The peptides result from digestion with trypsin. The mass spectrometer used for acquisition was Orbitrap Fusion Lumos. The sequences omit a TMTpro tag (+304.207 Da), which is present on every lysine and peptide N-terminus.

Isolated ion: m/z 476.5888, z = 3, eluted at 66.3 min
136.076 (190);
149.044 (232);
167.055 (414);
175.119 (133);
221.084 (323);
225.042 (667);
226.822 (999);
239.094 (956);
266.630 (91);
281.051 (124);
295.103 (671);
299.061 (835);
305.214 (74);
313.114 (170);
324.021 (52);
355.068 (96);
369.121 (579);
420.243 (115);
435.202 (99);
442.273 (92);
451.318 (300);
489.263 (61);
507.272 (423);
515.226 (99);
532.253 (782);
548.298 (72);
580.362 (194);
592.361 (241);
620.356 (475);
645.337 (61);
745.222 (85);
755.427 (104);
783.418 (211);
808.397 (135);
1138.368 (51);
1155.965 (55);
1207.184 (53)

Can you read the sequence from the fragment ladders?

The precursor ion at m/z 476.5888 carries charge 3+, so its neutral mass is 1426.745 Da.

Start at 19.018 (water plus a proton) and follow the y series from the C-terminus:
y1 175.119: +156.101 = R
y3 435.202: +260.083 = tentatively E + M, order unknown
y4 532.253: +97.051 = P
y5 645.337: +113.084 = L/I
y6 808.397: +163.060 = Y
Spacing between the final y ion and MH+: 619.35 = a stretch that the mass alone does not identify

The b-ion series, read from the N-terminus, with a start of 1.007 (one proton):
b1 420.243: +419.236 = D with the terminal +304.21
b2 507.272: +87.029 = S
b3 620.356: +113.084 = L/I
b4 783.418: +163.062 = Y

These steps get as far as DSLYLP(260.083 Da)R, leaving the gaps open. Read L as L or I.

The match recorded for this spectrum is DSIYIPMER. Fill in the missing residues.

260.083 Da is ME, whose residues add up to 260.083.
Total: 1426.745 Da calculated, 1426.745 Da from the precursor.

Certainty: 99%
Fragment annotation:
136.076,Y immonium
175.119,y1
266.630,y4(2+)
305.214,whole tag
420.243,b1
435.202,y3
489.263,b2-H2O
507.272,b2
515.226,y4-NH3
532.253,y4
592.361,a3
620.356,b3
645.337,y5
755.427,a4
783.418,b4
808.397,y6